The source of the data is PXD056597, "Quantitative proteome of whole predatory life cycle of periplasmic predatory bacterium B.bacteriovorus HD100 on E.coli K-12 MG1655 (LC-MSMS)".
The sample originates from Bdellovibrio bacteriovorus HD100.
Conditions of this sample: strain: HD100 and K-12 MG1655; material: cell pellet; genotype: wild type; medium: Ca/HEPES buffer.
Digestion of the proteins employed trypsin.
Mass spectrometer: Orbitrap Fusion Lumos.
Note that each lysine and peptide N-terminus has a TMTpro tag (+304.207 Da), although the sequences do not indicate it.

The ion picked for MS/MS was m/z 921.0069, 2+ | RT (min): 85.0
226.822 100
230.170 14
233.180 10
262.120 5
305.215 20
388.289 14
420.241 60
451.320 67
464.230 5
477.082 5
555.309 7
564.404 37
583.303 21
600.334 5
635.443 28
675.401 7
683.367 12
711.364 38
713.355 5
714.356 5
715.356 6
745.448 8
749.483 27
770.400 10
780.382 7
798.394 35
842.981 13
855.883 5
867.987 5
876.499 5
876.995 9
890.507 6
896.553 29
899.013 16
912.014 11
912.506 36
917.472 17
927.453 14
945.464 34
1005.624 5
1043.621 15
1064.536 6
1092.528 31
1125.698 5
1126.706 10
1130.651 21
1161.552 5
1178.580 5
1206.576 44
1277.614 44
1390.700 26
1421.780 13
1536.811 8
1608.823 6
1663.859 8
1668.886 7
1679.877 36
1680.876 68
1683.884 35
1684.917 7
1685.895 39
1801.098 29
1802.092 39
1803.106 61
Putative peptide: DYQSFFNALK
ID confidence: very high
Formula: C74[13C]14H131N15[15N]4O23 | Matched intensity: 51% | Backbone bonds with an ion: 9 of 9 | Stretches of unproven order: none
Annotated peaks:
y1 451.320
b1 420.241
b7 1206.576
b8 1277.614
b3 711.364
y2 564.404
b4 798.394
b5 945.464
b6 1092.528
y5 896.553
y3 635.443
y4 749.483
b9 1390.700
y7 1130.651
b2 583.303
intact tag 305.215
a5 917.472
y6 1043.621
b5-H2O 927.453
y9 1421.780
a3 683.367
a4 770.400
b4-H2O 780.382
a2 555.309
a6 1064.536
a7 1178.580
int. FN 262.120